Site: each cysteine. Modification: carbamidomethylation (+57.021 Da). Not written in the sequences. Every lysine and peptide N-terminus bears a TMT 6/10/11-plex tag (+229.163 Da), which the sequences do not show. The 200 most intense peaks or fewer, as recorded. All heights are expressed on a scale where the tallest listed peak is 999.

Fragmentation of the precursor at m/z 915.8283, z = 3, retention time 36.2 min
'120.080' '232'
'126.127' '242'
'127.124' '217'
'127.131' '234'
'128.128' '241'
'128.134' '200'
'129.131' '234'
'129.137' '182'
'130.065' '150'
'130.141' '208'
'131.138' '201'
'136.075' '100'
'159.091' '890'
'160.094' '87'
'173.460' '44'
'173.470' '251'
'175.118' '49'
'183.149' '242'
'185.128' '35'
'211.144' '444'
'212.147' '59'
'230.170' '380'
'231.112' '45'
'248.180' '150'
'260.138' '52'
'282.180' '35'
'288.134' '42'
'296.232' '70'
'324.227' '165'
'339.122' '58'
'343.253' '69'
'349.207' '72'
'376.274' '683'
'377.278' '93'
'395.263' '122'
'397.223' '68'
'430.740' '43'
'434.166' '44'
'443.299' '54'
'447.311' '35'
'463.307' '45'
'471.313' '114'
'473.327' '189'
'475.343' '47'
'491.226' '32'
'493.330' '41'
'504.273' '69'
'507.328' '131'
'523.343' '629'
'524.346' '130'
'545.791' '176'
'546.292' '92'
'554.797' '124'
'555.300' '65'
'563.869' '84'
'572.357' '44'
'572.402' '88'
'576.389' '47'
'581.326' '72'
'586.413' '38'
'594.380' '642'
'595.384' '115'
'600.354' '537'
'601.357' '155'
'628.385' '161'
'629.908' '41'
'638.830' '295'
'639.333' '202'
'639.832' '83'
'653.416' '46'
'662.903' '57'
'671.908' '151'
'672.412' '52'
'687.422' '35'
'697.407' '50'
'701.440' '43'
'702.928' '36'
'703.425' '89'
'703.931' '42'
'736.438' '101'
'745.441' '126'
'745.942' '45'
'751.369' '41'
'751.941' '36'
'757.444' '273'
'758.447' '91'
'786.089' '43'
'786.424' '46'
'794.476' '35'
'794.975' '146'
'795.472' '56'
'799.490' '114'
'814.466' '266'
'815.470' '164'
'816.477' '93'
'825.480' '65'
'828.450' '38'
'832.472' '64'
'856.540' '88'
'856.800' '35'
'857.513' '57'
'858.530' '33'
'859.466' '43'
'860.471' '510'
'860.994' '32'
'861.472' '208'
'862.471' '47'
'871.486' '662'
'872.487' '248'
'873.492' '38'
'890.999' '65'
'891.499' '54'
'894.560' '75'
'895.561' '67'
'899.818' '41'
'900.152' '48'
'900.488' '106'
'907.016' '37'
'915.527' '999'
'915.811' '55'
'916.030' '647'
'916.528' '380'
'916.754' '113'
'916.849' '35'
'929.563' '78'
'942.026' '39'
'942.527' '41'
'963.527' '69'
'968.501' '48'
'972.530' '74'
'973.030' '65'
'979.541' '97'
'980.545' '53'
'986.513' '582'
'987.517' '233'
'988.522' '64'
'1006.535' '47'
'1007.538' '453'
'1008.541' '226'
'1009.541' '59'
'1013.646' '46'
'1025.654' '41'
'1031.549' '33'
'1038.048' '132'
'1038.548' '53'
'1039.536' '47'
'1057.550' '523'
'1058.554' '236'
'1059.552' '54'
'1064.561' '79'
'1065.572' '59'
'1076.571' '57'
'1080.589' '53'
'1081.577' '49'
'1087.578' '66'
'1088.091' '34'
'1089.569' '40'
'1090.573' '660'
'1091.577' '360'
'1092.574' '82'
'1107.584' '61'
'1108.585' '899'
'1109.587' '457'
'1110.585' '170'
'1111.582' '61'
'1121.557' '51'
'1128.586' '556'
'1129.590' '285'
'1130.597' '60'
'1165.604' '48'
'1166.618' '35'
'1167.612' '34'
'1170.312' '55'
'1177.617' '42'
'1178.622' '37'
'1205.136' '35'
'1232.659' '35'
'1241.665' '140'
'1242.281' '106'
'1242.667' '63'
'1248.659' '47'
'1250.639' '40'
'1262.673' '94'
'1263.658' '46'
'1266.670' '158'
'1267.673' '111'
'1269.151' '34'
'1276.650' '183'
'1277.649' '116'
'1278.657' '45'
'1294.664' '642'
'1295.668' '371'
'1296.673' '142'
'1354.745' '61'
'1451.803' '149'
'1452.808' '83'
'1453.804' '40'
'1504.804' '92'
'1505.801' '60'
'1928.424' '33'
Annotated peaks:
376.274	y1
523.343	y2
594.380	y3
757.444	y4
814.466	y5
871.486	y6
986.513	y7
1057.550	y8
1128.586	y9
1241.665	y10
1354.745	y11
1451.803	y12
343.253	b1
471.313	b2
600.354	b3
697.407	b4
860.471	b5
1007.538	b6
1108.585	b7
1294.664	b8
1504.804	b10
968.501	y7-H2O
1039.536	y8-H2O
1064.561	y17-H2O(2+)
1090.573	b7-H2O
1276.650	b8-H2O
572.357	a3
832.472	a5
979.541	a6
1080.589	a7
1266.670	a8
183.149	int PL-CO
185.128	int IA
211.144	int PL
260.138	int TW-CO
288.134	int TW
324.227	int PLI
395.263	int PLIA
397.223	int WPL
581.326	int PLIAAD
120.080	imm. F
136.075	imm. Y
159.091	imm. W
230.170	whole tag
126.127	tag reporter
127.124	tag reporter
127.131	tag reporter
128.128	tag reporter
128.134	tag reporter
129.131	tag reporter
129.137	tag reporter
130.141	tag reporter
131.138	tag reporter
160.094	imm. W M+1
212.147	int PL M+1
377.278	y1 M+1
524.346	y2 M+1
595.384	y3 M+1
601.357	b3 M+1
758.447	y4 M+1
815.470	y5 M+1
816.477	y5 M+2
861.472	b5 M+1
862.471	b5 M+2
872.487	y6 M+1
873.492	y6 M+2
980.545	a6 M+1
987.517	y7 M+1
988.522	y7 M+2
1008.541	b6 M+1
1009.541	b6 M+2
1058.554	y8 M+1
1059.552	y8 M+2
1091.577	b7-H2O M+1
1092.574	b7-H2O M+2
1109.587	b7 M+1
1110.585	b7 M+2
1111.582	b7 M+3
1129.590	y9 M+1
1130.597	y9 M+2
1242.667	y10 M+1
1267.673	a8 M+1
1277.649	b8-H2O M+1
1278.657	b8-H2O M+2
1295.668	b8 M+1
1296.673	b8 M+2
1452.808	y12 M+1
1453.804	y12 M+2
1505.801	b10 M+1
Best match: LQEPYFTWPLIAADGGYAFK
Assignment confidence: very strong
Modifications: only the fixed ones | Elemental formula: C128[13C]8H195N25[15N]2O33 | Precursor mass error: +0.4 ppm | Bond coverage: 19 of 19 | Protein: Maltose/maltodextrin-binding periplasmic protein (malE, P0AEX9) | Residues: 177-196 | Measured neutral mass: 2744.463 Da | Order not shown by the fragments: none

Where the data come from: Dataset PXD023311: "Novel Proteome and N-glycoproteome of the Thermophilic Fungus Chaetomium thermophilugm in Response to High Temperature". The sample analysed here came from Thermochaetoides thermophila. Recorded for this sample: strain: CGMCC 3.17990; material: mycelium; medium: CCM medium; time: 3 days growth; temperature: 30, 50 and 55 °C mixed in one TMT set; fraction: 18. Protein digestion was performed with trypsin. How were the spectra acquired? On Q Exactive Plus, using HCD.